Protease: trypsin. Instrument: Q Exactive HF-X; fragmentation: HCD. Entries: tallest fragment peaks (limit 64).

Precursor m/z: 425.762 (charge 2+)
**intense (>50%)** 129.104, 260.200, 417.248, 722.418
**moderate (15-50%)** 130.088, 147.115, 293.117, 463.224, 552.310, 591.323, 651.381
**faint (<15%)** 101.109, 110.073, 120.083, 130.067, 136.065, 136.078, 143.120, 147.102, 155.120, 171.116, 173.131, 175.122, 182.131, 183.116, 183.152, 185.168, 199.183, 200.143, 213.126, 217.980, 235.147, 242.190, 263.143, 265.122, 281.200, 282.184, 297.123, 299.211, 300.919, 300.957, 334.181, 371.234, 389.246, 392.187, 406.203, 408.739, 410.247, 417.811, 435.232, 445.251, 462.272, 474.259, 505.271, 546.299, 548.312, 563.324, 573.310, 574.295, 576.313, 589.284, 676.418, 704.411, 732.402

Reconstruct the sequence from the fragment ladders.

Precursor (2+) at m/z 425.762: neutral mass 849.509 Da.

y series (read from the C-terminus; start 19.018, water plus a proton):
y1 147.115: +128.097 = K
y2 260.200: +113.085 = L/I
y3 389.246: +129.046 = E
y4 552.310: +163.064 = Y
y6 722.418: +170.108 = maybe A + V, or G + L/I; order not shown
End of the y ladder to MH+: 128.10 = K

b series, N-terminal end first, starting from the mass of a proton (1.007):
b 299.211: +298.204 = an open gap
b 462.272: +163.061 = Y
b 591.323: +129.051 = E
b 704.411: +113.088 = L/I
From the final b ion to the full peptide (MH+, water subtracted): 128.10 = K

Sequence with mass gaps: K<gap 170.108>YELK. Mass does not tell L from I, so L stands for either.

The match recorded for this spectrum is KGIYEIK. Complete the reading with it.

The gap of 170.108 is GI, calculated 170.106.
Whole peptide: calculated 849.496 Da, measured 849.509.

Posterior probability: 99%
Annotation: 129.104 -> y1-H2O | 722.418 -> y6 | 260.200 -> y2 | 417.248 -> prec-NH3(2+) | 147.115 -> y1 | 130.088 -> y1-NH3 | 552.310 -> y4 | 591.323 -> b5 | 463.224 -> int GIYE | 293.117 -> int YE | 574.295 -> b5-NH3 | 136.078 -> imm. Y | 389.246 -> y3 | 282.184 -> b3-NH3 | 334.181 -> int GIY | 242.190 -> y2-H2O | 371.234 -> y3-H2O | 704.411 -> b6 | 101.109 -> a1 | 299.211 -> b3 | 462.272 -> b4 | 445.251 -> b4-NH3 | 406.203 -> int IYE | 563.324 -> a5 | 281.200 -> b3-H2O | 171.116 -> int GI | 143.120 -> int GI-CO | 573.310 -> b5-H2O | 265.122 -> int YE-CO